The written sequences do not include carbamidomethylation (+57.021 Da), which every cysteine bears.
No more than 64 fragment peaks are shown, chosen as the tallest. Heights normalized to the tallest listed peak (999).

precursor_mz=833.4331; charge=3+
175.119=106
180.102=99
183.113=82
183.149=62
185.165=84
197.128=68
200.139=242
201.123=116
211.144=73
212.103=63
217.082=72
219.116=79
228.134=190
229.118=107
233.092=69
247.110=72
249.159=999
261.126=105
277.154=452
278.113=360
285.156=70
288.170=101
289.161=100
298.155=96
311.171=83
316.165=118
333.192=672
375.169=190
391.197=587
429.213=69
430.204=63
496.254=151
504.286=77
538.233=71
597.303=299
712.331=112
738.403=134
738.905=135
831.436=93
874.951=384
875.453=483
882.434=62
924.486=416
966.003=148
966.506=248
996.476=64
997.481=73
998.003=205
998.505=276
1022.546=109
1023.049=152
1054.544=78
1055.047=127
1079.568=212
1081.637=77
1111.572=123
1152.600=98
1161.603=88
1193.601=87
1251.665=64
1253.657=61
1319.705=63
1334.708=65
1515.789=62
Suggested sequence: IYNLM[Oxidation]VSADRPLINGIDTYWK
Confidence: 0.99
Next best: -
Modified residues: oxidation on M5
Formula: C114H176N28O33S
Monoisotopic mass: 2497.2675 Da
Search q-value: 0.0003
Peaks accounted for:
- 183.149: internal PL-CO
- 200.139: internal NL-CO
- 201.123: internal ID-CO
- 211.144: internal PL
- 217.082: internal DT
- 219.116: internal M[Oxidation]V-CO
- 228.134: internal NL
- 229.118: internal ID
- 247.110: internal M[Oxidation]V
- 249.159: a2
- 261.126: internal LM[Oxidation]
- 277.154: b2
- 278.113: internal YN
- 285.156: internal ING
- 316.165: y2-NH3
- 333.192: y2
- 375.169: internal NLM[Oxidation]
- 391.197: b3
- 430.204: internal SADR
- 496.254: y3
- 504.286: b4
- 538.233: internal YNLM[Oxidation]
- 597.303: y4
- 712.331: y5
- 738.403: y12^2
- 738.905: y12^2 iso1
- 831.436: y14^2
- 874.951: y15^2
- 875.453: y15^2 iso1
- 882.434: y7
- 924.486: y16^2
- 966.003: y17-CH4SO^2
- 966.506: y17-CH4SO^2 iso1
- 996.476: y8
- 997.481: y8 iso1
- 998.003: y17^2
- 998.505: y17^2 iso1
- 1022.546: y18-CH4SO^2
- 1023.049: y18-CH4SO^2 iso1
- 1054.544: y18^2
- 1055.047: y18^2 iso1
- 1079.568: y19-CH4SO^2
- 1111.572: y19^2
- 1319.705: y11

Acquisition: The enzyme used for digestion was trypsin. Note that the data were acquired on Q Exactive with HCD fragmentation.